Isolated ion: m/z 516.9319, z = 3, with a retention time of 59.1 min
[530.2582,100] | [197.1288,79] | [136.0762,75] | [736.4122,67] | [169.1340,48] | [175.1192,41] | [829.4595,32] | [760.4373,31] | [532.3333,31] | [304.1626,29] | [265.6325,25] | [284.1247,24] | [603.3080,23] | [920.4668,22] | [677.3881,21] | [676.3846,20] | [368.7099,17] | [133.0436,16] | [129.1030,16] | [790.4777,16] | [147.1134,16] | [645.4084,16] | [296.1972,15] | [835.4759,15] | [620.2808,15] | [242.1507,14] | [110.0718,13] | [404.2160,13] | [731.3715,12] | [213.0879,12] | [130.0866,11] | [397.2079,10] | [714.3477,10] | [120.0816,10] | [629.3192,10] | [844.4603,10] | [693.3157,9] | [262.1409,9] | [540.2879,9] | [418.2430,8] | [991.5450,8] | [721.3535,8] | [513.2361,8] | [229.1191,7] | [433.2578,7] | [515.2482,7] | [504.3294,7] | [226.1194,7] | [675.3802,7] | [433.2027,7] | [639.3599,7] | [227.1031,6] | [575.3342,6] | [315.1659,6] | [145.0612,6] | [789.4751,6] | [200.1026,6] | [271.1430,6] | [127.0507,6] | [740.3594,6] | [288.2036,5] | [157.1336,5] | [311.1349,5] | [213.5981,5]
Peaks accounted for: [(133.0436, "immonium C(cam)"), (136.0762, "immonium Y"), (175.1192, "y1"), (265.6325, "y4^2"), (304.1626, "y2"), (315.1659, "y5^2"), (433.2027, "y3"), (433.2578, "b3"), (513.2361, "y4-NH3"), (530.2582, "y4"), (629.3192, "y5"), (645.4084, "b5"), (760.4373, "b6"), (920.4668, "b7")]
Proposed sequence: RYLVLDC(cam)VPEER
Certainty: 99%
Modified residues: carbamidomethylation on C7
Explained intensity: 35%
Bonds covered: 8 of 11
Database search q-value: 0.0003
Protein match: Transcription elongation regulator 1 (TCERG1, O14776)
Location: 1056-1067
Residues the ladder does not order: R1-L3, V4-L5

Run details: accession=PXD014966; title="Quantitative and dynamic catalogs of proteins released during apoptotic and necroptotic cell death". Material from Homo sapiens was analysed. Conditions of this sample: time: 3 h; method: label-free. Proteins were cut into peptides with trypsin. Fragmented using HCD.